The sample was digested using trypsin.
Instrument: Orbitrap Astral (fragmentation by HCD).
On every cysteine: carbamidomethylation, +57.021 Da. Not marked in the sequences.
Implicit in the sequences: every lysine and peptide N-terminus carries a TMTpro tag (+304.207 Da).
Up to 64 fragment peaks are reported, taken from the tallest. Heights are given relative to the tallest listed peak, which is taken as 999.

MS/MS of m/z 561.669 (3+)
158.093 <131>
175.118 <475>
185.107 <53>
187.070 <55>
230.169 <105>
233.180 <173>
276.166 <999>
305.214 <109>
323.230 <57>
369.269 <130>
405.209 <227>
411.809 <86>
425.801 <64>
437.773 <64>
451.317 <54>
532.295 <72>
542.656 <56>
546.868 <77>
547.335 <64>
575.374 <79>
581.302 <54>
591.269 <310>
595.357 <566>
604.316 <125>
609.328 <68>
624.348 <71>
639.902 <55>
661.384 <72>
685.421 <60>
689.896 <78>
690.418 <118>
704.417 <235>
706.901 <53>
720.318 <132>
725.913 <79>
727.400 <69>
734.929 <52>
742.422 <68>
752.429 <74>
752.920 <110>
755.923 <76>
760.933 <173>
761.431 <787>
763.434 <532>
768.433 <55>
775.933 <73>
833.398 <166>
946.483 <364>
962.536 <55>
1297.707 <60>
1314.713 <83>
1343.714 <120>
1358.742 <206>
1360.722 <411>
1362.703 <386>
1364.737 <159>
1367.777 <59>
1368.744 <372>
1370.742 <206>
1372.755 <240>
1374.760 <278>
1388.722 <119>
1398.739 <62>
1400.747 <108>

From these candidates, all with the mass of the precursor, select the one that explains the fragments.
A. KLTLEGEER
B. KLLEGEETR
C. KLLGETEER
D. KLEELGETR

B
Ion types: b and y; matched: 6 for A, 13 for B, 8 for C and 9 for D.

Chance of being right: 99%
Explained peaks:
- y(1)-NH3, 158.09
- y(1), 175.12
- y(2), 276.17
- cleaved tag, 305.21
- b(1)++, 369.27
- y(3), 405.21
- b(2)++, 425.80
- b(4)++, 546.87
- b(5)++, 575.37
- y(5), 591.27
- b(6)++, 639.90
- b(7)++, 704.42
- y(6), 720.32
- y(7), 833.40
- y(8), 946.48